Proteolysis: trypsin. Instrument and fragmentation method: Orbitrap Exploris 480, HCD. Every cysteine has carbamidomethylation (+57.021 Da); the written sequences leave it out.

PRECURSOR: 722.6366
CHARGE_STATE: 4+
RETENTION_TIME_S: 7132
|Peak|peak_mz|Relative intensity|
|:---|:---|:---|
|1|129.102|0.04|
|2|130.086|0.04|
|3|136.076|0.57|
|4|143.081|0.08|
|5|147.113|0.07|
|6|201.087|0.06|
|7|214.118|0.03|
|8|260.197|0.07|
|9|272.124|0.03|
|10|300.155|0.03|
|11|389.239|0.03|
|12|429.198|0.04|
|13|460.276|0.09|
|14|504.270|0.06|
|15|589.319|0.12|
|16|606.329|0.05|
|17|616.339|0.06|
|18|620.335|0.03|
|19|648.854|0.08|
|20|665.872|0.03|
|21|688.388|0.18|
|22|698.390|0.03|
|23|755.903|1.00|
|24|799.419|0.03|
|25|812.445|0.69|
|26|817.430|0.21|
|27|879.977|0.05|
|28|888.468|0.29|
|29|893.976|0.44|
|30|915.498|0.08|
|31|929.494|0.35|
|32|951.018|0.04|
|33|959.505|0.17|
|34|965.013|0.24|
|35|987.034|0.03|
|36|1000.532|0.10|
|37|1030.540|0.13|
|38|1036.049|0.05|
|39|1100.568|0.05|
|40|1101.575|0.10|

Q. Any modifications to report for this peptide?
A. Negative.

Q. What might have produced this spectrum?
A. LADARGLRDLTNVDIYAAAAEVEAELK, probability 99%

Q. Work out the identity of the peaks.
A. y1-18 129.102 | y1-17 130.086 | immonium Y 136.076 | int AA 143.081 | y1 147.113 | int AE 201.087 | int NV 214.118 | y2 260.197 | int AAE 272.124 | b3 300.155 | y3 389.239 | int AEVE 429.198 | y4 460.276 | b14(3+) 504.270 | y5 589.319 | b12(2+) 648.854 | y6 688.388 | b13(2+) 698.390 | b14(2+) 755.903 | y7-18 799.419 | b15(2+) 812.445 | y7 817.430 | y8 888.468 | b16(2+) 893.976 | b17(2+) 929.494 | y9 959.505 | b18(2+) 965.013 | b19(2+) 1000.532 | y10 1030.540 | b20(2+) 1036.049 | b21(2+) 1100.568 | y11 1101.575

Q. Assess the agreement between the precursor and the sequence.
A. Calc. m/z 722.6345, error +3.0 ppm.

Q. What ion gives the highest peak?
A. The peak at m/z 755.903 comes from b14(2+), that is, the first 14 residues (LADARGLRDLTNVD), charge 2+.

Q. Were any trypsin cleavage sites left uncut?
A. Cleavage did not occur after R5 and R8; the total is 2.

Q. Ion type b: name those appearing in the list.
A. b3, b12, b13, b14, b15, b16, b17, b18, b19, b20 and b21.